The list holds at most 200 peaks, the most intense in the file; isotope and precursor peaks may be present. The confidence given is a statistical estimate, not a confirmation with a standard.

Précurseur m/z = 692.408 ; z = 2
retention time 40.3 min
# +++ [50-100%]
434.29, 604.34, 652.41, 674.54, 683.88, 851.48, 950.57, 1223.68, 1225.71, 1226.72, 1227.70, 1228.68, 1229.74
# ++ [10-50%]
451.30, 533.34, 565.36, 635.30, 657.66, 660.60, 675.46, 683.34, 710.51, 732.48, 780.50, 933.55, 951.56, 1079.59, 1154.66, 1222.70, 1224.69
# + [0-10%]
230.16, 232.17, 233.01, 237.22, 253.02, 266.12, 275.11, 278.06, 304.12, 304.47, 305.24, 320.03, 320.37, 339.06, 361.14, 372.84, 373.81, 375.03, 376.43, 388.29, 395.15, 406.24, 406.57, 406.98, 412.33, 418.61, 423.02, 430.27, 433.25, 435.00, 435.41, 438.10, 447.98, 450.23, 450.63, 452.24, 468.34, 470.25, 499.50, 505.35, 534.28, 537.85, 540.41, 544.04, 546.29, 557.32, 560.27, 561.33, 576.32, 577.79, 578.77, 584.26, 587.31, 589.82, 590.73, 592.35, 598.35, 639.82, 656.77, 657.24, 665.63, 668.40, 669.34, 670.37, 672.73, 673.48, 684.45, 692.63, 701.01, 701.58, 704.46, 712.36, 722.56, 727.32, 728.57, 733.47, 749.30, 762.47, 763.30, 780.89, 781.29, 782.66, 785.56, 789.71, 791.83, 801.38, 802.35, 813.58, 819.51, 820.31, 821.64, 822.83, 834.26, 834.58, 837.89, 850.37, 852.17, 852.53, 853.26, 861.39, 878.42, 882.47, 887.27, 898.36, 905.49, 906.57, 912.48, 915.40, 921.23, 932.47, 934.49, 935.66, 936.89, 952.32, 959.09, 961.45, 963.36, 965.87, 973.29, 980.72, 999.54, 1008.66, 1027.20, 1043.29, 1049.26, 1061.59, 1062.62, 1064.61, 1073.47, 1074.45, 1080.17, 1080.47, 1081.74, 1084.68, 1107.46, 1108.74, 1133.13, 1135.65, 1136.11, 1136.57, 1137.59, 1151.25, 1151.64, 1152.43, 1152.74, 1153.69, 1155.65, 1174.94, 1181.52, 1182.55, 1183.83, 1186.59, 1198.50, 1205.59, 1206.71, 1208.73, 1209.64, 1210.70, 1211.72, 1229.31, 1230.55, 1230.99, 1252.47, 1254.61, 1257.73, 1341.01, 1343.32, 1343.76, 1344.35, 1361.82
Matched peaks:
y1 +K[TMTpro] 451.30
y2 +N 565.36
y3 +S 652.41
y4 +Q 780.50
y5 +A 851.48
y6 +V 950.57
b1 +[TMTpro]-E 434.29
b2 +V 533.34
b3 +A 604.34
b4 +Q 732.48
b5 +S 819.51
b6 +N 933.55
y1-H2O 433.25
y3-NH3 635.30
y4-H2O 762.47
y6-H2O 932.47
b5-H2O 801.38
b6-H2O 915.40
a1 406.24
a2 505.35
a3 576.32
a4 704.46
precursor-H2O++ 683.88
y1 iso1 452.24
b2 iso1 534.28
b4 iso1 733.47
b5-H2O iso1 802.35
b6 iso1 934.49
y6 iso1 951.56
Rank 1: [TMTpro]-EVAQSNK[TMTpro]
How sure: 99%
Modifications: a TMTpro tag on the N-terminus and a TMTpro tag on K7
Calculated mass: 1382.8015 Da
Intensity explained: 36%
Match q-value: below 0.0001
Source protein: peptidylprolyl isomerase (KY5_1441c, A0A291Q428)
Protein's organism: Streptomyces formicae
Measured neutral mass: 1382.801 Da
Order not shown by the fragments: none

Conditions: The sample was sourced from Streptomyces formicae. Sample details: material: whole-cell biomass; medium: SFM agar; time: 5 days growth. Proteins were subjected to digestion with trypsin. Setup: Orbitrap Eclipse, CID. MS2 resolution: low (0.5 m/z tolerance).